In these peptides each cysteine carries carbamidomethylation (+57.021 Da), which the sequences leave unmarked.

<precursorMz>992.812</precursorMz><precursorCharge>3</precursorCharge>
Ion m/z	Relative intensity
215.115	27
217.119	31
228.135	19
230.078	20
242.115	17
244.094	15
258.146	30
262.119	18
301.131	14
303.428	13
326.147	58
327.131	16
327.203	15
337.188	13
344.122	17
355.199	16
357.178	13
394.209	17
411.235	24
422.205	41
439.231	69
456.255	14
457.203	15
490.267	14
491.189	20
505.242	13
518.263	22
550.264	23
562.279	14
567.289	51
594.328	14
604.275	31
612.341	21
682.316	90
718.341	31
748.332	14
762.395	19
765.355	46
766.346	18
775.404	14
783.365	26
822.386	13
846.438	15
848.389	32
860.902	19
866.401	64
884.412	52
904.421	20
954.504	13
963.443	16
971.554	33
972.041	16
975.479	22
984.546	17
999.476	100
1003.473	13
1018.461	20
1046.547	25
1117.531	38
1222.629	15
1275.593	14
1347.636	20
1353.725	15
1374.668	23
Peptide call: GVTPGSLYAEWNVFNDNIPGGNIQDTTP
Probability: 90%
Close rivals: -
Modified residues: none; Chemical formula: C132H194N34O45; Theoretical neutral mass: 2975.3937 Da; Bonds covered: 10 of 27; Observed mass: 2975.414 Da
Identified fragments:
- y2, 217.119
- internal PGS, 242.115
- b3, 258.146
- internal PGGN, 326.147
- a4, 327.203
- b4-H2O, 337.188
- internal NDN, 344.122
- b4, 355.199
- internal IQD, 357.178
- b5-H2O, 394.209
- internal PGGNI, 439.231
- internal NDNI, 457.203
- internal FNDN, 491.189
- internal PGSLY, 518.263
- internal PGGNIQ, 567.289
- b7-H2O, 594.328
- b7, 612.341
- b8, 775.404
- b9, 846.438
- y9-H2O, 884.412
- b10, 975.479
- y10, 999.476
- b12, 1275.593
- b13, 1374.668

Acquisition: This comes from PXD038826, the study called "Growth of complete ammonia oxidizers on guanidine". Derived from Candidatus Nitrospira inopinata. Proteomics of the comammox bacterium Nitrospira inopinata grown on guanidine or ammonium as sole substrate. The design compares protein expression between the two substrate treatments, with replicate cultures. Proteins were subjected to digestion with trypsin. Instrument: Q Exactive HF (fragmentation by HCD).